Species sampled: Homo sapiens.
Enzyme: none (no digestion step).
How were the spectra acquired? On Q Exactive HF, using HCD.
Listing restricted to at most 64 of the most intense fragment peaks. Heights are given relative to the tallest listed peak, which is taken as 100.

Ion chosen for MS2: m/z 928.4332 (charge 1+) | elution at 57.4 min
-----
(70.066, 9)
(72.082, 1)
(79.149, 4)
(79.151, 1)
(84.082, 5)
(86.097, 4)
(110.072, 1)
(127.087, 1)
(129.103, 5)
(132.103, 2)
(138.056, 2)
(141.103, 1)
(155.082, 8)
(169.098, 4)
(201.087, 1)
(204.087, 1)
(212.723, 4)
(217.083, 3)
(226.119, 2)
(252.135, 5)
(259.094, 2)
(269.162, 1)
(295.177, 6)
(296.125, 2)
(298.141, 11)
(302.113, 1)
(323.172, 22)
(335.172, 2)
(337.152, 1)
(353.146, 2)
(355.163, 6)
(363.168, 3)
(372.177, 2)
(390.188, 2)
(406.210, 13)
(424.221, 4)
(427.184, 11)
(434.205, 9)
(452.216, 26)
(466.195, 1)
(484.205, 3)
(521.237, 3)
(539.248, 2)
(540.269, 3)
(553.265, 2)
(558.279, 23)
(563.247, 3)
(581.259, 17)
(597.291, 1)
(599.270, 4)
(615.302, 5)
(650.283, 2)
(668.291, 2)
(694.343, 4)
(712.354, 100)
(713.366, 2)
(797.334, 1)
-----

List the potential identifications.
SEPGPAEEL (confidence 0.99)

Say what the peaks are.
[(132.103, "y1+"), (390.188, "y3+"), (558.279, "y5+"), (615.302, "y6+"), (712.354, "y7+"), (217.083, "b2+"), (539.248, "b6+"), (668.291, "b7+"), (797.334, "b8+"), (372.177, "y3-H2O+"), (540.269, "y5-H2O+"), (597.291, "y6-H2O+"), (694.343, "y7-H2O+"), (353.146, "b4-H2O+"), (521.237, "b6-H2O+"), (650.283, "b7-H2O+"), (127.087, "int. PG-CO"), (141.103, "int. PA-CO"), (155.082, "int. PG"), (169.098, "int. PA"), (201.087, "int. AE"), (226.119, "int. GPA"), (252.135, "int. PGP"), (259.094, "int. EE"), (298.141, "int. PAE"), (323.172, "int. PGPA"), (355.163, "int. GPAE"), (427.184, "int. PAEE"), (452.216, "int. PGPAE"), (581.259, "int. PGPAEE"), (70.066, "immonium P"), (86.097, "immonium L/I")]

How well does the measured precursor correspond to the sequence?
A theoretical m/z of 928.4258 puts the error at +8.0 ppm.

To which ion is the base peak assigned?
m/z 712.354 represents y7+, namely the last 7 residues (PGPAEEL), charge 1+.

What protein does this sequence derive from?
ATP-dependent RNA helicase DHX8 (DHX8, Q14562), residues 14 to 22.